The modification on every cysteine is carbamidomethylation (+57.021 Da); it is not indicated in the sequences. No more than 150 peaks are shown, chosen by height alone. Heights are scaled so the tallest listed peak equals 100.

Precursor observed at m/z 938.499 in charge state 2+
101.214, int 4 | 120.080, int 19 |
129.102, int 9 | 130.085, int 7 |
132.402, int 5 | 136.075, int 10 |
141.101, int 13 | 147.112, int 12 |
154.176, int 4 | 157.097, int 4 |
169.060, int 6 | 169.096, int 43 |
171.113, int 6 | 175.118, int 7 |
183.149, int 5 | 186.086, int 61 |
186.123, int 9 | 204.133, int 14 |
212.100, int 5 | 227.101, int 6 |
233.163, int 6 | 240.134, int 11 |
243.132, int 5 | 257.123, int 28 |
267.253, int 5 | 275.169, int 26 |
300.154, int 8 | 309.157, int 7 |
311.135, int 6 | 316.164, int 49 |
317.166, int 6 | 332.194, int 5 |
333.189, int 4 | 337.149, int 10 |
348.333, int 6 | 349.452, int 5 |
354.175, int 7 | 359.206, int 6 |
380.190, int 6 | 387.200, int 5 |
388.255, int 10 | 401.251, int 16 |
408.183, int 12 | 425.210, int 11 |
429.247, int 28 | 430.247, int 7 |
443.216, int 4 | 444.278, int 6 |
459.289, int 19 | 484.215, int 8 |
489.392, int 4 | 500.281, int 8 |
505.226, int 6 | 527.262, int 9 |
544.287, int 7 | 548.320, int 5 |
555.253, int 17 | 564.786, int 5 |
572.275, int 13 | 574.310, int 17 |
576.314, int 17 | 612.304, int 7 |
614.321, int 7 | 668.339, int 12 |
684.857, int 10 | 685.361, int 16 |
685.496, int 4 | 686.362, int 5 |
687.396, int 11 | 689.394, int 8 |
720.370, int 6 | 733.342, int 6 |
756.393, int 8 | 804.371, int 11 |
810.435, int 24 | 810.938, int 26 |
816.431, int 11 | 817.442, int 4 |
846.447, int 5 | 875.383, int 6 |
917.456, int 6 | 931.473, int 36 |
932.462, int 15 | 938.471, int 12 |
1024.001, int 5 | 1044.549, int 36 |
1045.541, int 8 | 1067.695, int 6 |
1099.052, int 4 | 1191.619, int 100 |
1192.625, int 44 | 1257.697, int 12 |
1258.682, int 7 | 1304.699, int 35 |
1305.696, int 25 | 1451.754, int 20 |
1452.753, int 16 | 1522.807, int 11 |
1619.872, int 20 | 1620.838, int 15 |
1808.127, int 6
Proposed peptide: ANAPAFIFIDEIDALAGK
Confidence: almost certain, 99%
Modified residues: none; Molecular formula: C87H134N20O26; Monoisotopic mass: 1874.9778 Da; Matched intensity: 74%; Protein match: AAA+ ATPase domain-containing protein (AXG93_2016s1270, A0A176VWR6); Organism: Marchantia polymorpha; Measured neutral mass: 1874.983 Da
What each peak is: 147.11 y1, 204.13 y2, 275.17 y3, 388.26 y4, 459.29 y5, 574.31 y6, 687.40 y7, 816.43 y8, 931.47 y9, 1044.55 y10, 1191.62 y11, 1304.70 y12, 1451.75 y13, 1522.81 y14, 1619.87 y15, 810.44 y15 2+, 186.09 b2, 257.12 b3, 354.18 b4, 425.21 b5, 572.28 b6, 685.36 b7, 129.10 y1-H2O, 130.09 y1-NH3, 186.12 y2-H2O, 169.06 b2-NH3, 337.15 b4-NH3, 408.18 b5-NH3, 555.25 b6-NH3, 668.34 b7-NH3, 544.29 a6, 141.10 internal-AP-CO, 169.10 internal-AP, 240.13 internal-APA, 243.13 internal-EI, 300.15 internal-IDA, 316.16 internal-PAF, 332.19 internal-AFI, 387.20 internal-APAF, 429.25 internal-PAFI, 505.23 internal-FIDE, 576.31 internal-PAFIF, 689.39 internal-PAFIFI, 120.08 immonium F, 317.17 internal-PAF M+1, 430.25 internal-PAFI M+1, 686.36 b7 M+1, 810.94 y15 2+ M+1, 817.44 y8 M+1, 1192.63 y11 M+1, 1305.70 y12 M+1, 1452.75 y13 M+1

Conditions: organism=Marchantia polymorpha. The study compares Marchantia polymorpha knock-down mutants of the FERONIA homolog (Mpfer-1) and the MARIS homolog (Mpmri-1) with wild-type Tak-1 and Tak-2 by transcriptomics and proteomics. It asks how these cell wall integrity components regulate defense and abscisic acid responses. Conditions of this sample: run type: fraction series; material: thallus with rhizoids; pooled conditions: Tak-1, Tak-2, Mpfer-1, Mpmri-1; extract: strong cation exchange fractionation; fraction: SCX fraction 7. The proteins were cleaved with trypsin. For these measurements the instrument was Q Exactive Plus and fragmentation was done by HCD.